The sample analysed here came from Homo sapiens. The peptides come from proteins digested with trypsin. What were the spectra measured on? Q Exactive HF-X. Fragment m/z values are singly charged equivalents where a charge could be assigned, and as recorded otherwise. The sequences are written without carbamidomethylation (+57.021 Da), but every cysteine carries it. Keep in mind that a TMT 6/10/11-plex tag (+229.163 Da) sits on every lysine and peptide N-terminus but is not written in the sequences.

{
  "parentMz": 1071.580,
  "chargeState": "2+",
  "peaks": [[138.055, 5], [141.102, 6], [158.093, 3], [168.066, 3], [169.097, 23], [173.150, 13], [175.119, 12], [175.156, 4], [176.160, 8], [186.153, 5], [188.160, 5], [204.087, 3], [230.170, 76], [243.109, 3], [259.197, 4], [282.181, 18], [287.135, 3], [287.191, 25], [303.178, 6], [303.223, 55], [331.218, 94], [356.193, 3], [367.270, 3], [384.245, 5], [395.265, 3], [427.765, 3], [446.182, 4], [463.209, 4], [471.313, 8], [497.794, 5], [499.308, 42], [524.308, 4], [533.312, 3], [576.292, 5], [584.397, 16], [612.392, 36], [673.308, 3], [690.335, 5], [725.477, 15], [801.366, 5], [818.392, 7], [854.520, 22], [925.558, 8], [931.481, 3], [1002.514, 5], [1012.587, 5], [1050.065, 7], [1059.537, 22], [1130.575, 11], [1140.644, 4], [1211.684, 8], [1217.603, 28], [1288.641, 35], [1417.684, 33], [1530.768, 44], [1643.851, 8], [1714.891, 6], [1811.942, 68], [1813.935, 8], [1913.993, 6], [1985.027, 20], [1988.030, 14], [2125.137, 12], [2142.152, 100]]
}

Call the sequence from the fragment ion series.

Precursor at m/z 1071.580 and 2+, hence neutral mass 2141.145 Da.

y-ion series, C-terminus onward, starting at 19.018 (water plus a proton):
y1 175.119: +156.101 = R
y ion 303.178: +128.059 = a gap (could be Q, or A + G, in either order)
y ion 463.209: +160.031 = C(+57.02)
y ion 576.292: +113.083 = L/I
y ion 690.335: +114.043 = N
y ion 818.392: +128.057 = Q
y ion 931.481: +113.089 = L/I
y ion 1002.514: +71.033 = A
y ion 1059.537: +57.023 = G
y ion 1130.575: +71.038 = A
y ion 1217.603: +87.028 = S
y ion 1288.641: +71.038 = A
y ion 1417.684: +129.043 = E
y ion 1530.768: +113.084 = L/I
y ion 1643.851: +113.083 = L/I
y ion 1714.891: +71.040 = A
y ion 1811.942: +97.051 = P
Beyond the last y ion, up to the whole peptide (MH+): 330.21 = T with the terminal +229.16

b series from the N-terminal end, starting value H+ (1.007):
b1 331.218: +330.211 = T with the terminal +229.16
b3 499.308: +168.090 = a gap (could be A + P, in either order)
b4 612.392: +113.084 = L/I
b5 725.477: +113.085 = L/I
b6 854.520: +129.043 = E
b7 925.558: +71.038 = A
b8 1012.587: +87.029 = S
b ion 1140.644: +128.057 = a gap (could be Q, or A + G, in either order)
b ion 1211.684: +71.040 = A

These singly charged ions give only part of the sequence: TPALLEASAGALQNLC(128.059 Da)R. Leu and Ile weigh the same, so both are written L.

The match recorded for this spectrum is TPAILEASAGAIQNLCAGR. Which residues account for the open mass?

The gap of 128.059 is AG, calculated 128.059.
Whole peptide: calculated 2141.147 Da, measured 2141.145.

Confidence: 0.99
Marked peaks:
175.119,y1
303.178,y3
463.209,y4
576.292,y5
690.335,y6
818.392,y7
931.481,y8
1002.514,y9
1059.537,y10
1130.575,y11
1217.603,y12
1288.641,y13
1417.684,y14
1530.768,y15
1643.851,y16
1714.891,y17
1811.942,y18
331.218,b1
499.308,b3
612.392,b4
725.477,b5
854.520,b6
925.558,b7
1012.587,b8
1140.644,b10
1211.684,b11
158.093,y1-NH3
446.182,y4-NH3
673.308,y6-NH3
801.366,y7-NH3
303.223,a1
471.313,a3
584.397,a4
2142.152,prec
141.102,internal-PA-CO
169.097,internal-PA
243.109,internal-QN
282.181,internal-PAI
287.135,internal-ASAG
356.193,internal-IQN
395.265,internal-PAIL
524.308,internal-PAILE
230.170,whole tag